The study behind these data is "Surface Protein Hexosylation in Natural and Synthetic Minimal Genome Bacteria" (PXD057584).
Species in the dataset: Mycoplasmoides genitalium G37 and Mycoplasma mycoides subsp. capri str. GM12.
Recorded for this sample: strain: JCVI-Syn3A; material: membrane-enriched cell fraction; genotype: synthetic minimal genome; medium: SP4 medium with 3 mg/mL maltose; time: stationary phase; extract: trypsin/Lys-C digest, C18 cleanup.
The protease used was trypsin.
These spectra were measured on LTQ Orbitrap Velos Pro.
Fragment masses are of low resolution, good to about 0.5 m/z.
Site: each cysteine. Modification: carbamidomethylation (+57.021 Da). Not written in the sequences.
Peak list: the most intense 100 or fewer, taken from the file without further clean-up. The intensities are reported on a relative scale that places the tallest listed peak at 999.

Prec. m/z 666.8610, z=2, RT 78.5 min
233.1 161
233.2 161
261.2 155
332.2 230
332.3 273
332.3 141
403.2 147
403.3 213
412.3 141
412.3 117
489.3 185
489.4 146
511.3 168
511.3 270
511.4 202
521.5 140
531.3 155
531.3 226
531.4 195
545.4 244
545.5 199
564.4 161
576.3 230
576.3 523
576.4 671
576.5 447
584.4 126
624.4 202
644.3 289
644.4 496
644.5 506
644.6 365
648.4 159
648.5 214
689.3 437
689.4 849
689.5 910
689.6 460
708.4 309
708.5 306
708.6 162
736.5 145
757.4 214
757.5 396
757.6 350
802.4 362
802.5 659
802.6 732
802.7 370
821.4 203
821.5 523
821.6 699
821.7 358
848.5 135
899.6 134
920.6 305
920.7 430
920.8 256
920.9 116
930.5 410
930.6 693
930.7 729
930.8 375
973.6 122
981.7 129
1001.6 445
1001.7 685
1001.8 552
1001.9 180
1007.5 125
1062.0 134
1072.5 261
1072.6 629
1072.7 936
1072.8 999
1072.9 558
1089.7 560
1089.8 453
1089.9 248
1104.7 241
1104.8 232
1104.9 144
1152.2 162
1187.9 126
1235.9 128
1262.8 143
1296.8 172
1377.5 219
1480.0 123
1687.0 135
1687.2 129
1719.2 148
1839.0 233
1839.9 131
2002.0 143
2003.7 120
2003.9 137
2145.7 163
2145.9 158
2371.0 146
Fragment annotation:
489.3 y5
576.4 y6
689.5 y7
802.6 y8
930.7 y9
1001.7 y10
1072.8 y11
1235.9 y12
261.2 b2
332.3 b3
403.3 b4
531.3 b5
644.5 b6
757.5 b7
973.6 b9
233.2 a2
Peptide matches:
* PYAAQLISEAAAK, probability 90%
Calculated mass: 1331.7085 Da | Precursor mass error: -0.8 ppm | Bonds covered: 9 of 12 | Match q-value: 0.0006 | Source protein: Small ribosomal subunit protein uS11 (rpsK, Q6MSP8) | Protein positions: 60-72 | Peptide ends: one end was not made by the enzyme